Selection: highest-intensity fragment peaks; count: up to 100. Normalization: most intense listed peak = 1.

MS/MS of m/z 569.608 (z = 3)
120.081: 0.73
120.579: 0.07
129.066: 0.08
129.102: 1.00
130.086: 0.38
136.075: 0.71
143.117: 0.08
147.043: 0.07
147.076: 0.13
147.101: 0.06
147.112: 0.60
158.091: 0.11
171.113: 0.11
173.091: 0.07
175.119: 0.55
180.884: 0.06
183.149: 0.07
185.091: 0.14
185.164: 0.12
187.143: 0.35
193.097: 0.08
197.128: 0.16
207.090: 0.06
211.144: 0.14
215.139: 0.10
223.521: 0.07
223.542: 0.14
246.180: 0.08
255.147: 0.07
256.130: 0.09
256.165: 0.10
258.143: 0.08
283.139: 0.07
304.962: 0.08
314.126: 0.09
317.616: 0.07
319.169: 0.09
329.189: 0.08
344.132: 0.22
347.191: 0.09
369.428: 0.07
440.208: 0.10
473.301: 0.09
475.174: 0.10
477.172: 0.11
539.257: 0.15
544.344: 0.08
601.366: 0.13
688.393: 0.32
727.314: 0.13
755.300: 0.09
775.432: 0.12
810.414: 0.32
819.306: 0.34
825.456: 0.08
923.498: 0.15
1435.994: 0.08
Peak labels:
m/z 147.112: y1
m/z 246.180: y2
m/z 473.301: y5
m/z 544.344: y6
m/z 601.366: y7
m/z 688.393: y8
m/z 775.432: y9
m/z 317.616: b5++
m/z 819.306: b8
m/z 129.102: y1-H2O
m/z 130.086: y1-NH3
m/z 258.143: internal GLS
m/z 120.081: Imm-F
Suggested sequence: M(+15.99)FSHDGAGLSSGAGGLVK
ID confidence: 99%
Backbone bonds with an ion: 9 of 17; Protein: Rapamycin-insensitive companion of mTOR (Rictor, Q6QI06); Residues: 1459-1476; Organism: Mus musculus; Neutral mass: 1705.802 Da

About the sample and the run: The sample under study is from Mus musculus. Sample conditions: material: male germ cells; fraction: fraction 3. The protein sample was treated with trypsin for digestion. How were the spectra acquired? On Q Exactive HF, using HCD.